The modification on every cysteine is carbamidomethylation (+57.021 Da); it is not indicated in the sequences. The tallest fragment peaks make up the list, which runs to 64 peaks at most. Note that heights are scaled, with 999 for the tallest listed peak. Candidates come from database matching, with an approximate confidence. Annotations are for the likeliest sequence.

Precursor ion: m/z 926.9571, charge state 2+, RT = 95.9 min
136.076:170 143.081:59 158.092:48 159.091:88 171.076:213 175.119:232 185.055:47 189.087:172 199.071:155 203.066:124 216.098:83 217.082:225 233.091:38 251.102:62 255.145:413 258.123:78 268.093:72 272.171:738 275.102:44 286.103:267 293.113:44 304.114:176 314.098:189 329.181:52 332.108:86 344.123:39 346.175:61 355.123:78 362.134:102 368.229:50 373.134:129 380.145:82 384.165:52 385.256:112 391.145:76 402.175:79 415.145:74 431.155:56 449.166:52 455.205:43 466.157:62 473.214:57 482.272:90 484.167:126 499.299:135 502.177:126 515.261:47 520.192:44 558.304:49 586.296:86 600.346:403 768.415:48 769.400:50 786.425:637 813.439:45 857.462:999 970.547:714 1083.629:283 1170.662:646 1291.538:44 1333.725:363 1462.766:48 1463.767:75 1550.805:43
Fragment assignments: 175.119 -> y_1 +R, 272.171 -> y_2 +P, 385.256 -> y_3 +I, 499.299 -> y_4 +N, 600.346 -> y_5 +T, 786.425 -> y_6 +W, 857.462 -> y_7 +A, 970.547 -> y_8 +L, 1083.629 -> y_9 +L, 1170.662 -> y_10 +S, 1333.725 -> y_11 +Y, 1462.766 -> y_12 +E, 189.087 -> b_2 +ST, 304.114 -> b_3 +D, 391.145 -> b_4 +S, 520.192 -> b_5 +E, 158.092 -> y_1-NH3, 255.145 -> y_2-NH3, 368.229 -> y_3-NH3, 482.272 -> y_4-NH3, 768.415 -> y_6-H2O, 769.400 -> y_6-NH3, 171.076 -> b_2-H2O, 286.103 -> b_3-H2O, 373.134 -> b_4-H2O, 502.177 -> b_5-H2O, 185.055 -> internal DS-H2O, 199.071 -> internal TD-H2O, 203.066 -> internal DS, 216.098 -> internal TN, 217.082 -> internal TD, 233.091 -> internal YS-H2O, 251.102 -> internal YS, 258.123 -> internal AW, 275.102 -> internal EY-H2O, 293.113 -> internal EY, 314.098 -> internal DSE-H2O, 329.181 -> internal TNI, 332.108 -> internal DSE, 362.134 -> internal SEY-H2O, 380.145 -> internal SEY, 384.165 -> internal WTN-H2O, 402.175 -> internal WTN, 473.214 -> internal AWTN, 515.261 -> internal WTNI, 136.076 -> immonium Y, 159.091 -> immonium W, 1463.767 -> y_12 M+1
Candidate peptides: {"STDSEYSLLAWTNIPR": 0.80, "STDSEYSLLAWTNLPR": 0.15}
Neutral mass: 1851.900 Da

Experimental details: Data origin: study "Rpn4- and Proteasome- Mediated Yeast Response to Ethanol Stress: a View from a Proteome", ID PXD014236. The analysed material came from Saccharomyces cerevisiae. Sample details: medium: YPD. The peptides come from proteins digested with trypsin. Instrument for these spectra: Q Exactive HF.